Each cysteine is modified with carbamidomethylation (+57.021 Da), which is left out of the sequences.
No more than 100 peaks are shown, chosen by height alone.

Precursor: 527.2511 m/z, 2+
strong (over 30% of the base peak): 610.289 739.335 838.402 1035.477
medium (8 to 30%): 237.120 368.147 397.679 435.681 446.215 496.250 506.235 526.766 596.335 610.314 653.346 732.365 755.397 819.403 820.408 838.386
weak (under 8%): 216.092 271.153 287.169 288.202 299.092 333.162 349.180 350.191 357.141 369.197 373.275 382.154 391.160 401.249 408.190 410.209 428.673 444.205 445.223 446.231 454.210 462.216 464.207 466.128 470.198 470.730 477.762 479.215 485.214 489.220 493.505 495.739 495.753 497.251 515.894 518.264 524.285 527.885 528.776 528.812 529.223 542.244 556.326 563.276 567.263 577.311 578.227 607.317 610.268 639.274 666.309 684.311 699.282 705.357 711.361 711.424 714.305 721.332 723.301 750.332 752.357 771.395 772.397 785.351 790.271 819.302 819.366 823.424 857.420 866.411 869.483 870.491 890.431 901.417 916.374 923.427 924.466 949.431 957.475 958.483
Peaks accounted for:
216.092: b2
287.169: a3
349.180: y3
391.160: internal-ENF
444.205: b4
479.215: y4-NH3
496.250: y4
497.251: y4 iso1
610.289: y5
721.332: y6-H2O
739.335: y6
838.402: y7
Rank 1: NTVENFSSR - high
Mods: none; Molecular formula: C43H68N14O17; Calculated mass: 1052.4887 Da; Matched intensity: 31%; Bond coverage: 5 of 8; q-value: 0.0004; Source protein: Lysophospholipase NTE1 (NTE1, Q04958); Protein positions: 1332-1340; Organism: Saccharomyces cerevisiae; Order not shown by the fragments: N1-T2, S7-R9

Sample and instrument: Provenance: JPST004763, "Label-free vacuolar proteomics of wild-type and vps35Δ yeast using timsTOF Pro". The sample material stems from Saccharomyces cerevisiae. Experimental condition: strain: BY4741; material: isolated vacuoles; genotype: vps35 deletion; time: stationary phase. Protease: trypsin. The peptides were measured on timsTOF Pro.